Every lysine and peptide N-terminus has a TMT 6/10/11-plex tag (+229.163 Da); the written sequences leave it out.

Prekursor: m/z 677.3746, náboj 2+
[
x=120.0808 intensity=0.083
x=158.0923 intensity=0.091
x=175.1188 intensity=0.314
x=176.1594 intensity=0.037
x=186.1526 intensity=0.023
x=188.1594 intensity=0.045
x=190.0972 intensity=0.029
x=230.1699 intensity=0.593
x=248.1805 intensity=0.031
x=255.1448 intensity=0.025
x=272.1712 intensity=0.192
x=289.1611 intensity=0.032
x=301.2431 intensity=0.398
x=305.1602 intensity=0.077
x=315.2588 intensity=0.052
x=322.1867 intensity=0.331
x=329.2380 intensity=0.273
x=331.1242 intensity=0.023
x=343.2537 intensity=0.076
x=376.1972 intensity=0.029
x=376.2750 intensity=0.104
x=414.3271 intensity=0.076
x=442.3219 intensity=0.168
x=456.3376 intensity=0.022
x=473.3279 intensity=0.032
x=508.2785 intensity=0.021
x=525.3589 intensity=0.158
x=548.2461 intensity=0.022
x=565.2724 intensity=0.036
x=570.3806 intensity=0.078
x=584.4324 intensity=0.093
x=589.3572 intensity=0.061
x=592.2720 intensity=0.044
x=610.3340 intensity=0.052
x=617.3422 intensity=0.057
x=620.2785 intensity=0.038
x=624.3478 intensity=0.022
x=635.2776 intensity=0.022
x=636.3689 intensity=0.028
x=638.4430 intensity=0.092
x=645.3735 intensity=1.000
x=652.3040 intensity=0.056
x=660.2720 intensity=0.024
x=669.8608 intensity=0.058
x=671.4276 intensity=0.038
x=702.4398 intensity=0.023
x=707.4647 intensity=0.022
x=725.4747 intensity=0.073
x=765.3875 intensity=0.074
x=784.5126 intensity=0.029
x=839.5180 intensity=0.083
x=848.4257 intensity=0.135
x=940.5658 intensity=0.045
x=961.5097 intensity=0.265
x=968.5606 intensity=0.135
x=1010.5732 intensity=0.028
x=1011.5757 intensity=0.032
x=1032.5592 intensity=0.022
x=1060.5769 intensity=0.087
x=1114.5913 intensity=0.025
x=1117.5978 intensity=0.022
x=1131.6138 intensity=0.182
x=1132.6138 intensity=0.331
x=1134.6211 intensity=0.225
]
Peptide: VLM(ox)ISNEFR (prob. 99%)
Precursor error: +1.6 ppm
Matched intensity: 67%
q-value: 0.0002
Observed mass: 1352.735 Da
Order taken from the database: N6-E7
Ion assignments: 645.37 -> prec-CH4SO(2+); 230.17 -> whole tag; 301.24 -> a1; 322.19 -> y2; 175.12 -> y1; 329.24 -> b1; 961.51 -> y8-CH4SO; 442.32 -> b2; 525.36 -> b3-CH4SO; 968.56 -> b7-CH4SO; 848.43 -> y7-CH4SO; 638.44 -> b4-CH4SO; 158.09 -> y1-NH3; 120.08 -> immonium F; 839.52 -> b6-CH4SO; 305.16 -> y2-NH3; 414.33 -> a2; 765.39 -> y6; 725.47 -> b5-CH4SO; 589.36 -> b3; 652.30 -> y5; 565.27 -> y4; 331.12 -> internal SNE; 702.44 -> b4; 548.25 -> y4-NH3; 635.28 -> y5-NH3; 1032.56 -> b7

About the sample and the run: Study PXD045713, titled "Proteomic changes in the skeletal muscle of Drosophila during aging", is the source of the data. The biological material was derived from Drosophila melanogaster. The sample: run type: fraction series; strain: w1118; material: thorax (skeletal muscle), male; mixed conditions: age 1 week and 8 weeks; fraction: 10. Digested with trypsin. Tandem mass spectra were obtained on Orbitrap Fusion by means of HCD fragmentation.